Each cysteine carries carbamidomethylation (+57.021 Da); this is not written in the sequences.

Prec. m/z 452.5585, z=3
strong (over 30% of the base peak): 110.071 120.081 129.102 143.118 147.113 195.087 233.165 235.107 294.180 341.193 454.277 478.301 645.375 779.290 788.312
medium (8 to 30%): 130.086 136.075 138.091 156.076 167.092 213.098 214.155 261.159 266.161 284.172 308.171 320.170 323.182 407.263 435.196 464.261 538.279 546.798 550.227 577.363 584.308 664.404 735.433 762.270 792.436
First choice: RYDDNDVAIFK
Assignment confidence: near certain, 99%
Mods: none
Elemental formula: C60H90N16O20
Calculated mass: 1354.6517 Da
Error: +1.4 ppm
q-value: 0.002
From protein: Type IX secretion system membrane protein PorP/SprF (Fjoh_3951, A5FCV6)
Protein positions: 176-186
Termini: one end was not made by the enzyme
Residues the ladder does not order: R1-Y2, N5-D6
Annotated peaks:
y1 147.113
y2 294.180
y3 407.263
y4 478.301
y5 577.363
b2 320.170
b3 435.196
b4 550.227
b6 779.290
y1-H2O 129.102
y1-NH3 130.086
b6-NH3 762.270
Imm-F 120.081
Imm-Y 136.075

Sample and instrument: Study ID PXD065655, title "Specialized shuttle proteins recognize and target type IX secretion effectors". The sample analysed here came from Flavobacterium johnsoniae. The sample: strain: CJ1827 (streptomycin-resistant derivative of ATCC 17061); material: cell lysate; medium: Casitone Yeast Extract (CYE); extract: anti-GFP co-immunoprecipitation after DSSO cross-linking. Cleavage enzyme: trypsin. Acquisition was done on Q Exactive Plus. These are deconvoluted peaks, so an ion of higher charge, the precursor included, can appear at its 1+ m/z.